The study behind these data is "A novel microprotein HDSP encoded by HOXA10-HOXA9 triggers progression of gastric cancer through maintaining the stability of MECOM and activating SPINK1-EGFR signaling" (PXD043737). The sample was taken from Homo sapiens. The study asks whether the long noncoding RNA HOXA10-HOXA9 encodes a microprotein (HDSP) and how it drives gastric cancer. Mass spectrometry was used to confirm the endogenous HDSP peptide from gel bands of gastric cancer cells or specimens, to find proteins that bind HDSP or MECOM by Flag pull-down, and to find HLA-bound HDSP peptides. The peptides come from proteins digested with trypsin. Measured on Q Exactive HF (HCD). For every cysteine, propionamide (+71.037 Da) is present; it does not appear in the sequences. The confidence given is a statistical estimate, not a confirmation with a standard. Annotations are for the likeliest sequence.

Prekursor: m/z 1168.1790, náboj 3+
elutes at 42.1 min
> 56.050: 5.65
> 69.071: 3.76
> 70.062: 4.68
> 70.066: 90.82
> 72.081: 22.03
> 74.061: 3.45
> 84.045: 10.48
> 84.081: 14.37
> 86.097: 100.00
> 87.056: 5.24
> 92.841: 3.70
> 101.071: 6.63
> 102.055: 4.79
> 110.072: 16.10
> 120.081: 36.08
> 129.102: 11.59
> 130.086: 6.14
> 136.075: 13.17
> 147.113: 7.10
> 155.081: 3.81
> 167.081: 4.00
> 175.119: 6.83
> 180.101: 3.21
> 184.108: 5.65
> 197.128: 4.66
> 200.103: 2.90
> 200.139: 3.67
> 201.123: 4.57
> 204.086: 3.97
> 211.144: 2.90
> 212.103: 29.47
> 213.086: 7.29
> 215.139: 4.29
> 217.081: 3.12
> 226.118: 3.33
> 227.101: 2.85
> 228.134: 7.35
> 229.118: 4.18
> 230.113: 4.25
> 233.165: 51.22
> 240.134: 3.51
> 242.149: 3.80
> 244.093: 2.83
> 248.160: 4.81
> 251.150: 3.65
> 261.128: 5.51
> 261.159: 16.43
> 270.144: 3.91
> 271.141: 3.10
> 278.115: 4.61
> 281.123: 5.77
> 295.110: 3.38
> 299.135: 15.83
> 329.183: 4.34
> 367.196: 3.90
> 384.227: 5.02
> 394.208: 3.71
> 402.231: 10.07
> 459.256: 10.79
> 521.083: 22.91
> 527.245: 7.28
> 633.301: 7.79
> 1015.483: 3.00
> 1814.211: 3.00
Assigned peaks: 70.066 immonium P | 74.061 y1++ | 84.045 immonium E-H2O | 84.081 immonium K-NH3 | 86.097 immonium L/I | 87.056 immonium N | 101.071 immonium Q | 102.055 immonium E | 110.072 immonium H | 120.081 immonium F | 129.102 y1-H2O+ | 130.086 y1-NH3+ | 136.075 immonium Y | 147.113 y1+ | 155.081 internal GP | 184.108 internal PN-CO | 200.139 internal NI-CO | 201.123 internal SL | 212.103 internal PN | 213.086 internal PD | 217.081 internal TD | 228.134 internal NI | 229.118 internal LD | 230.113 internal QT | 233.165 a2+ | 244.093 internal DQ | 248.160 y2+ | 261.128 internal IM[Oxidation] | 261.159 b2+ | 278.115 internal YN | 281.123 internal PNS-H2O | 295.110 internal M[Oxidation]F | 299.135 internal PNS | 384.227 y4-H2O+ | 402.231 y4+ | 459.256 y5+ | 527.245 internal PNSLD | 633.301 y6+ | 1015.483 y10+
Best match: LFPNSLDQTDM[Oxidation]HGDSEYNIM[Oxidation]FGPDICGPGTK
Confidence in the match: low, 60%
Other candidates: -
Neutral mass: 3501.515 Da